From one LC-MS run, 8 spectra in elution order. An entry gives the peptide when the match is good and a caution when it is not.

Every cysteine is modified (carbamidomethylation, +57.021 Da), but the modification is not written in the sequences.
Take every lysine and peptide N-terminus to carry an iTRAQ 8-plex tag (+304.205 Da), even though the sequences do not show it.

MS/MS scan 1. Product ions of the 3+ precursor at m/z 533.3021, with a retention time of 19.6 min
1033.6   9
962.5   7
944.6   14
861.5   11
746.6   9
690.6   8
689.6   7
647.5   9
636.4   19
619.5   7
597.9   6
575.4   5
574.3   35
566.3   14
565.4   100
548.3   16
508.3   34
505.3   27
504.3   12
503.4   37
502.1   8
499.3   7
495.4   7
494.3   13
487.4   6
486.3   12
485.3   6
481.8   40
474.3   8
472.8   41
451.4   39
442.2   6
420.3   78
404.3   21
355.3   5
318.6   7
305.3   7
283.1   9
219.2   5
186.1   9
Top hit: VVAN(deam)GDTANK (confidence 0.85)
Modified residues: deamidation on N4; Share of listed intensity explained: 69%; Stretches of unproven order: A3-N4
Marked peaks:
1033.6   9 [b8]
962.5   7 [b7]
944.6   14 [b7-H2O]
861.5   11 [b6]
746.6   9 [b5]
690.6   8 [unassigned]
689.6   7 [b4]
647.5   9 [unassigned]
636.4   19 [y3]
619.5   7 [y3-NH3]
597.9   6 [y9²⁺]
575.4   5 [unassigned]
574.3   35 [b9²⁺ or b3]
566.3   14 [y2 isotope]
565.4   100 [y2]
548.3   16 [y8²⁺]
508.3   34 [b8-H2O²⁺]
505.3   27 [unassigned]
504.3   12 [b2 isotope]
503.4   37 [b2]
502.1   8 [unassigned]
499.3   7 [unassigned]
495.4   7 [unassigned]
494.3   13 [unassigned]
487.4   6 [unassigned]
486.3   12 [b2-NH3]
485.3   6 [unassigned]
481.8   40 [b7²⁺]
474.3   8 [unassigned]
472.8   41 [b7-H2O²⁺]
451.4   39 [y1]
442.2   6 [unassigned]
420.3   78 [unassigned]
404.3   21 [b1]
355.3   5 [unassigned]
318.6   7 [unassigned]
305.3   7 [unassigned]
283.1   9 [y2²⁺]
219.2   5 [unassigned]
186.1   9 [unassigned]

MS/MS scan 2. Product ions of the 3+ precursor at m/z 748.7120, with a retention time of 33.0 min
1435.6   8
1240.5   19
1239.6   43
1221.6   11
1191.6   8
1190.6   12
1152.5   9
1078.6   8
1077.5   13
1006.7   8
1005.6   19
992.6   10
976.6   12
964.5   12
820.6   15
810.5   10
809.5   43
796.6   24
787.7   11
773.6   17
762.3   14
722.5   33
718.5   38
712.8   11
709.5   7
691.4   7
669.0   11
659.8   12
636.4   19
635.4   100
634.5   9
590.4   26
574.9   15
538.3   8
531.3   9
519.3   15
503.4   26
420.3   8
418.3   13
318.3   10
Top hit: DAVTEGN(deam)CSPVSSPSK (confidence 0.95)
Modified residues: deamidation on N7; Share of listed intensity explained: 79%; Stretches of unproven order: A2-V3, G6-N7, P14-K16
Marked peaks:
1435.6   8 [b11]
1240.5   19 [b9 isotope]
1239.6   43 [b9]
1221.6   11 [b9-H2O]
1191.6   8 [unassigned]
1190.6   12 [unassigned]
1152.5   9 [b8]
1078.6   8 [unassigned]
1077.5   13 [unassigned]
1006.7   8 [y7 isotope]
1005.6   19 [y7]
992.6   10 [b7]
976.6   12 [unassigned]
964.5   12 [a7]
820.6   15 [b5]
810.5   10 [y5 isotope]
809.5   43 [y5]
796.6   24 [b13-H2O²⁺]
787.7   11 [unassigned]
773.6   17 [unassigned]
762.3   14 [b12²⁺]
722.5   33 [y4]
718.5   38 [b11²⁺]
712.8   11 [y11²⁺]
709.5   7 [b11-H2O²⁺]
691.4   7 [b4]
669.0   11 [b10²⁺]
659.8   12 [b10-H2O²⁺]
636.4   19 [y3 isotope]
635.4   100 [y3]
634.5   9 [unassigned]
590.4   26 [b3]
574.9   15 [unassigned]
538.3   8 [unassigned]
531.3   9 [unassigned]
519.3   15 [unassigned]
503.4   26 [y7²⁺]
420.3   8 [b1]
418.3   13 [unassigned]
318.3   10 [y3²⁺]

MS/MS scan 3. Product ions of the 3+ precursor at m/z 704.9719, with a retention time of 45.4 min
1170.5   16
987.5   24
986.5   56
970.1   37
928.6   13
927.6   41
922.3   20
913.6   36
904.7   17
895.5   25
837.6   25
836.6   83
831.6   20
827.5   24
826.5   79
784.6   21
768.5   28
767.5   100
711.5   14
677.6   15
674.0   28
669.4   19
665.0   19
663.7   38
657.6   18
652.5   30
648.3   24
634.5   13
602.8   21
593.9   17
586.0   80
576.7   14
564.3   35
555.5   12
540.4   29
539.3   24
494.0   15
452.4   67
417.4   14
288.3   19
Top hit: FSLDCP(ox)SCDM(diox)MELR (confidence 0.85)
Modified residues: oxidation on P6 and dioxidation on M10; Share of listed intensity explained: 62%; Stretches of unproven order: P6-S7, M10-M11
Marked peaks:
1170.5   16 [unassigned]
987.5   24 [y7 isotope]
986.5   56 [y7]
970.1   37 [b13²⁺]
928.6   13 [b5 isotope]
927.6   41 [b5]
922.3   20 [unassigned]
913.6   36 [b12²⁺]
904.7   17 [unassigned]
895.5   25 [unassigned]
837.6   25 [unassigned]
836.6   83 [unassigned]
831.6   20 [y13²⁺]
827.5   24 [y6 isotope]
826.5   79 [y6]
784.6   21 [unassigned]
768.5   28 [b4 isotope]
767.5   100 [b4]
711.5   14 [y5]
677.6   15 [unassigned]
674.0   28 [y10²⁺]
669.4   19 [unassigned]
665.0   19 [y10-H2O²⁺]
663.7   38 [unassigned]
657.6   18 [unassigned]
652.5   30 [b3]
648.3   24 [unassigned]
634.5   13 [b3-H2O]
602.8   21 [unassigned]
593.9   17 [y9²⁺]
586.0   80 [unassigned]
576.7   14 [unassigned]
564.3   35 [b7²⁺]
555.5   12 [b7-H2O²⁺]
540.4   29 [unassigned]
539.3   24 [b2]
494.0   15 [y7²⁺]
452.4   67 [b1]
417.4   14 [y3]
288.3   19 [y2]

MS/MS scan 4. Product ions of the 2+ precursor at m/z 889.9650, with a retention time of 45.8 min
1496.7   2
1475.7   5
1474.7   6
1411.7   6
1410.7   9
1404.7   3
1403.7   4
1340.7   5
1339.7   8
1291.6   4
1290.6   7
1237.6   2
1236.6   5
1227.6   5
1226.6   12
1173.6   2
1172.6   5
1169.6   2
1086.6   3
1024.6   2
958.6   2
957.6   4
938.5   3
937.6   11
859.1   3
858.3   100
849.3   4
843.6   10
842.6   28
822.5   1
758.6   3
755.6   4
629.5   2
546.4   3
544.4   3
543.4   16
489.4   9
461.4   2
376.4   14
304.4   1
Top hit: AIGM(ox)EDSPDLLAAR (confidence 0.99)
Modified residues: oxidation on M4; Share of listed intensity explained: 44%; Termini: one end was not made by the enzyme; Stretches of unproven order: P8-D9, L10-R14
Marked peaks:
1496.7   2 [unassigned]
1475.7   5 [unassigned]
1474.7   6 [unassigned]
1411.7   6 [unassigned]
1410.7   9 [unassigned]
1404.7   3 [y13 isotope]
1403.7   4 [y13]
1340.7   5 [unassigned]
1339.7   8 [unassigned]
1291.6   4 [y12 isotope]
1290.6   7 [y12]
1237.6   2 [b9 isotope]
1236.6   5 [b9]
1227.6   5 [unassigned]
1226.6   12 [unassigned]
1173.6   2 [unassigned]
1172.6   5 [unassigned]
1169.6   2 [unassigned]
1086.6   3 [y10]
1024.6   2 [b7]
958.6   2 [y9 isotope]
957.6   4 [y9]
938.5   3 [b6 isotope]
937.6   11 [b6]
859.1   3 [unassigned]
858.3   100 [unassigned]
849.3   4 [unassigned]
843.6   10 [y8 isotope]
842.6   28 [y8]
822.5   1 [b5]
758.6   3 [unassigned]
755.6   4 [y7]
629.5   2 [unassigned]
546.4   3 [b3]
544.4   3 [y5 isotope]
543.4   16 [y5]
489.4   9 [b2]
461.4   2 [a2]
376.4   14 [b1]
304.4   1 [unassigned]

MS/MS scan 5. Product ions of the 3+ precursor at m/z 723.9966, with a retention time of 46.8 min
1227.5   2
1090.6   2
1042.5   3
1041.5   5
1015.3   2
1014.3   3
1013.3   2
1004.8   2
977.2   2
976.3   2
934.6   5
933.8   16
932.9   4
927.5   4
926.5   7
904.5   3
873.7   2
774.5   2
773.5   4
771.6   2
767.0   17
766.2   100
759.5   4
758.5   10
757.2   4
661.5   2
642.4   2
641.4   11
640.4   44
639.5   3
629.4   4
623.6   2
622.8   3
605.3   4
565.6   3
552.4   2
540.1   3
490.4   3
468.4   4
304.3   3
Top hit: YGDFRADDAD(-h2o)EFGYSR (confidence 0.80)
Marked peaks:
1227.5   2 [y11]
1090.6   2 [unassigned]
1042.5   3 [y9 isotope]
1041.5   5 [y9]
1015.3   2 [unassigned]
1014.3   3 [unassigned]
1013.3   2 [unassigned]
1004.8   2 [unassigned]
977.2   2 [unassigned]
976.3   2 [unassigned]
934.6   5 [unassigned]
933.8   16 [unassigned]
932.9   4 [unassigned]
927.5   4 [y8 isotope]
926.5   7 [y8]
904.5   3 [unassigned]
873.7   2 [b13²⁺]
774.5   2 [unassigned]
773.5   4 [unassigned]
771.6   2 [b11²⁺]
767.0   17 [unassigned]
766.2   100 [y13²⁺]
759.5   4 [unassigned]
758.5   10 [y6]
757.2   4 [unassigned]
661.5   2 [unassigned]
642.4   2 [unassigned]
641.4   11 [b3 isotope]
640.4   44 [b3]
639.5   3 [unassigned]
629.4   4 [y5]
623.6   2 [unassigned]
622.8   3 [unassigned]
605.3   4 [y11-H2O²⁺]
565.6   3 [unassigned]
552.4   2 [unassigned]
540.1   3 [unassigned]
490.4   3 [unassigned]
468.4   4 [b1]
304.3   3 [unassigned]

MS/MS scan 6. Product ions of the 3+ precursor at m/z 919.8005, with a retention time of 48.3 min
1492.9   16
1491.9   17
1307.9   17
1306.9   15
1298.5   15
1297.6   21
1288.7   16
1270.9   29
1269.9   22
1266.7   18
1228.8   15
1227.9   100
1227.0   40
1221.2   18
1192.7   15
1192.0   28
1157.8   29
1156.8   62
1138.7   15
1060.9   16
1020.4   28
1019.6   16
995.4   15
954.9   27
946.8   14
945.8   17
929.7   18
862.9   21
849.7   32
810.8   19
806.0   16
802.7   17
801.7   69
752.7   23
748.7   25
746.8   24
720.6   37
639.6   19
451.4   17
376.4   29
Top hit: AASADSTTEGAPTDGFTVLSTK + a sodium ion in place of a proton (+21.982 Da) (site open) (confidence 0.40)
Marked peaks:
1492.9   16 [y11 isotope]
1491.9   17 [y11]
1307.9   17 [unassigned]
1306.9   15 [unassigned]
1298.5   15 [unassigned]
1297.6   21 [unassigned]
1288.7   16 [unassigned]
1270.9   29 [unassigned]
1269.9   22 [unassigned]
1266.7   18 [b11]
1228.8   15 [unassigned]
1227.9   100 [unassigned]
1227.0   40 [unassigned]
1221.2   18 [unassigned]
1192.7   15 [unassigned]
1192.0   28 [y21²⁺]
1157.8   29 [y8 isotope]
1156.8   62 [y8]
1138.7   15 [b9]
1060.9   16 [unassigned]
1020.4   28 [unassigned]
1019.6   16 [y17²⁺]
995.4   15 [unassigned]
954.9   27 [unassigned]
946.8   14 [unassigned]
945.8   17 [unassigned]
929.7   18 [unassigned]
862.9   21 [unassigned]
849.7   32 [unassigned]
810.8   19 [y13²⁺]
806.0   16 [unassigned]
802.7   17 [unassigned]
801.7   69 [b14²⁺]
752.7   23 [y4]
748.7   25 [unassigned]
746.8   24 [y11²⁺]
720.6   37 [b5]
639.6   19 [y3]
451.4   17 [y1]
376.4   29 [b1]

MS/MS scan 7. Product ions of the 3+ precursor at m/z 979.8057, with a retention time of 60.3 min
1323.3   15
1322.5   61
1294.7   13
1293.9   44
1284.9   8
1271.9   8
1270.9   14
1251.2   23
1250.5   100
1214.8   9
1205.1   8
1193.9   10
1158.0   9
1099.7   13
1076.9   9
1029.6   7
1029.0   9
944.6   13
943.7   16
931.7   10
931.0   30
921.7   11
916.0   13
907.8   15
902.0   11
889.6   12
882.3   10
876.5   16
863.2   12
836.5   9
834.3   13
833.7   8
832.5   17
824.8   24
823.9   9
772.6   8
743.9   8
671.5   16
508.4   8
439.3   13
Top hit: GVEIEGPLSAQTNW(ox)DIAHM(ox)ISGFE (confidence 0.30); alternatively GVEIEGPLSAQTNW(ox)DIAH(ox)MISGFE (confidence 0.05)
Marked peaks (first sequence):
1323.3   15 [unassigned]
1322.5   61 [b22²⁺]
1294.7   13 [unassigned]
1293.9   44 [b21²⁺]
1284.9   8 [b21-H2O²⁺]
1271.9   8 [unassigned]
1270.9   14 [unassigned]
1251.2   23 [unassigned]
1250.5   100 [b20²⁺]
1214.8   9 [unassigned]
1205.1   8 [unassigned]
1193.9   10 [b19²⁺]
1158.0   9 [unassigned]
1099.7   13 [b8]
1076.9   9 [unassigned]
1029.6   7 [unassigned]
1029.0   9 [unassigned]
944.6   13 [unassigned]
943.7   16 [unassigned]
931.7   10 [unassigned]
931.0   30 [unassigned]
921.7   11 [unassigned]
916.0   13 [unassigned]
907.8   15 [unassigned]
902.0   11 [b14²⁺]
889.6   12 [b6]
882.3   10 [unassigned]
876.5   16 [y15²⁺]
863.2   12 [unassigned]
836.5   9 [y7]
834.3   13 [unassigned]
833.7   8 [b5 isotope]
832.5   17 [b5]
824.8   24 [unassigned]
823.9   9 [unassigned]
772.6   8 [unassigned]
743.9   8 [b12²⁺]
671.5   16 [unassigned]
508.4   8 [unassigned]
439.3   13 [y4]

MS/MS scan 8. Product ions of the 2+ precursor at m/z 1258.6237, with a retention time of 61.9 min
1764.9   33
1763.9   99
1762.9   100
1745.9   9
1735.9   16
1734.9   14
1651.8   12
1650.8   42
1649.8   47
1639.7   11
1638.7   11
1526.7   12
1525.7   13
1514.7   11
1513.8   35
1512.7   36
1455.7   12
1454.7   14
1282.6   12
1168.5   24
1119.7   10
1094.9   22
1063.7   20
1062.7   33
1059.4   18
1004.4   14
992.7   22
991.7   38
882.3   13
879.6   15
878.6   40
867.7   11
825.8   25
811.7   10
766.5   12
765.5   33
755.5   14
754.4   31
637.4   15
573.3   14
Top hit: GFQQILAGDYDHLPEQAFY (confidence 0.99)
Modified residues: only the fixed ones; Share of listed intensity explained: 85%; Termini: one end was not made by the enzyme; Stretches of unproven order: G1-Q3, Y10-D11, P14-Q16, F18-Y19
Marked peaks:
1764.9   33 [unassigned]
1763.9   99 [b13 isotope]
1762.9   100 [b13]
1745.9   9 [b13-NH3]
1735.9   16 [y15-NH3 isotope]
1734.9   14 [y15-NH3]
1651.8   12 [unassigned]
1650.8   42 [b12 isotope]
1649.8   47 [b12]
1639.7   11 [y14 isotope]
1638.7   11 [y14]
1526.7   12 [y13 isotope]
1525.7   13 [y13]
1514.7   11 [unassigned]
1513.8   35 [b11 isotope]
1512.7   36 [b11]
1455.7   12 [y12 isotope]
1454.7   14 [y12]
1282.6   12 [y10]
1168.5   24 [unassigned]
1119.7   10 [b8]
1094.9   22 [b17²⁺]
1063.7   20 [b7 isotope]
1062.7   33 [b7]
1059.4   18 [b16²⁺]
1004.4   14 [y8 or y17²⁺]
992.7   22 [b6 isotope]
991.7   38 [b6]
882.3   13 [unassigned]
879.6   15 [b5 isotope]
878.6   40 [b5]
867.7   11 [y15-H2O²⁺ or y7]
825.8   25 [unassigned]
811.7   10 [unassigned]
766.5   12 [b4 isotope]
765.5   33 [b4]
755.5   14 [y6 isotope]
754.4   31 [y6]
637.4   15 [b3]
573.3   14 [unassigned]

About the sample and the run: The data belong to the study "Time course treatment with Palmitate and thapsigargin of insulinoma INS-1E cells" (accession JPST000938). Sample species: Rattus rattus. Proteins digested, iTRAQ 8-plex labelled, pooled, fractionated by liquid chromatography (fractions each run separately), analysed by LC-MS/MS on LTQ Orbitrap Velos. Sample details: material: INS-1E insulinoma cells; strain: INS-1E. Enzyme: trypsin. Instrument: LTQ Orbitrap Velos, CID. Low-resolution MS/MS; allow 0.5 m/z on fragment masses.